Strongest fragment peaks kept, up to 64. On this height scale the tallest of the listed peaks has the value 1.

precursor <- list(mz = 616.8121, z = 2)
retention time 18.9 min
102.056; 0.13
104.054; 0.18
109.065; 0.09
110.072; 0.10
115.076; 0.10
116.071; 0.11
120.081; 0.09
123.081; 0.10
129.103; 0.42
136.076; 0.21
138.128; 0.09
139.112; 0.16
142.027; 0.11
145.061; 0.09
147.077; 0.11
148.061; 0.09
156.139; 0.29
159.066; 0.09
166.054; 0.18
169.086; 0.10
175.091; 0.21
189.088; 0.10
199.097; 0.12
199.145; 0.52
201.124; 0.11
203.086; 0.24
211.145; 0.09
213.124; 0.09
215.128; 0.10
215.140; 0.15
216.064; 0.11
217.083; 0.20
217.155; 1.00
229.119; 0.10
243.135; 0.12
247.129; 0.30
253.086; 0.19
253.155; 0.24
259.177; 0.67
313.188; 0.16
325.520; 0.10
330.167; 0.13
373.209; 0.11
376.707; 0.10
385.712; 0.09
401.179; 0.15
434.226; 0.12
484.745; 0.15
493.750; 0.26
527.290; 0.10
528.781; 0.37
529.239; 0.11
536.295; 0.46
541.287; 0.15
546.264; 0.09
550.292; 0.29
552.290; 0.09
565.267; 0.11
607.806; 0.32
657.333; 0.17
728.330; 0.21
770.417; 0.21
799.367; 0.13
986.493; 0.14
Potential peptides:
  ERDQKLSELD, probability 99%
Molecular formula: C50H85N15O21
Precursor mass error: +4.2 ppm
Bonds covered: 7 of 9
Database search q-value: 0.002
Peaks accounted for: 102.056 [a1]; 229.119 [y2-H2O]; 247.129 [y2]; 330.167 [LSE internal]; 376.707 [b6-H2O^2]; 385.712 [b6^2]; 401.179 [b3]; 484.745 [b8-H2O^2]; 493.750 [b8^2]; 529.239 [b4]; 541.287 [b9-H2O^2]; 550.292 [b9^2]; 552.290 [y9^2]; 607.806 [precursor-H2O^2]; 657.333 [b5]; 770.417 [b6]; 986.493 [b8]

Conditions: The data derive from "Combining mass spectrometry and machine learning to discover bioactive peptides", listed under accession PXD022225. The sample originates from Mus musculus. The spectra come from peptides that were not subjected to protease digestion. The peptide ions were fragmented by HCD.